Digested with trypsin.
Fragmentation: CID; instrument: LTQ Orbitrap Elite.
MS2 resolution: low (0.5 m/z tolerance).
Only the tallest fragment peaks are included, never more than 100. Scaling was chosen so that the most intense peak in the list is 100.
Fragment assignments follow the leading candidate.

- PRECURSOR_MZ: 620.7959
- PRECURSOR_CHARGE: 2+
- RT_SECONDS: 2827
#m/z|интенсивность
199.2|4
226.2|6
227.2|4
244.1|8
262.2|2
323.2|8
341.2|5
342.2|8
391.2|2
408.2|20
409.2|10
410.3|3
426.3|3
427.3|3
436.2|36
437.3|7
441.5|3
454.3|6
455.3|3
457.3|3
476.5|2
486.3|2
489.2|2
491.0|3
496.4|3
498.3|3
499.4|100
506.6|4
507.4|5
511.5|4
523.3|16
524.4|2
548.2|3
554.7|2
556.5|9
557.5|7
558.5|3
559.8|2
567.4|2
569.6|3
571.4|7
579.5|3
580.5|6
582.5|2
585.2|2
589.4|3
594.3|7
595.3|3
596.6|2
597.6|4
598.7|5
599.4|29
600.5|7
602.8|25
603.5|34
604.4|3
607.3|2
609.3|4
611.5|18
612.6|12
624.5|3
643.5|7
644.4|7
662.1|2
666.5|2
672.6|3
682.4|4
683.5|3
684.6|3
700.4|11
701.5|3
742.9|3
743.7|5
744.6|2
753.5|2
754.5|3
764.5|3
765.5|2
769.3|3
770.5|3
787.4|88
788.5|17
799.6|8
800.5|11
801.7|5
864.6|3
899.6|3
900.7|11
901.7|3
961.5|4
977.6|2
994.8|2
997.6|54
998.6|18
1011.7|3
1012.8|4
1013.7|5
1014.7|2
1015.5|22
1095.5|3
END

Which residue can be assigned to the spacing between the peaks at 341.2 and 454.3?
The residue mass of leucine or isoleucine (L/I) is 113.1, which matches the gap of 113.1.

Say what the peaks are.
262.2 y2 +DK | 409.2 y3 +F | 523.3 y4 +N | 787.4 y6 +YT | 900.7 y7 +I | 997.6 y8 +P | 499.4 y8++ | 556.5 y9++ +N | 341.2 b3 +ENP | 454.3 b4 +I | 391.2 y3-H2O | 607.3 y5-NH3 | 226.2 b2-H2O | 323.2 b3-H2O | 436.2 b4-H2O | 599.4 b5-H2O | 700.4 b6-H2O | 961.5 b8-H2O | 426.3 a4 | 410.3 y3 isotope | 524.4 y4 isotope | 600.5 b5-H2O isotope | 701.5 b6-H2O isotope | 788.5 y6 isotope | 901.7 y7 isotope | 998.6 y8 isotope

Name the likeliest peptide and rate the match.
ENPIYTNFDK, probability 0.99

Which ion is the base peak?
The ion y8++ gives the peak at m/z 499.4; it corresponds to the last 8 residues (PIYTNFDK), charge 2+.

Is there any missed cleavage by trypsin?
Missed sites: 0.

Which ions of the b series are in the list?
b3 and b4.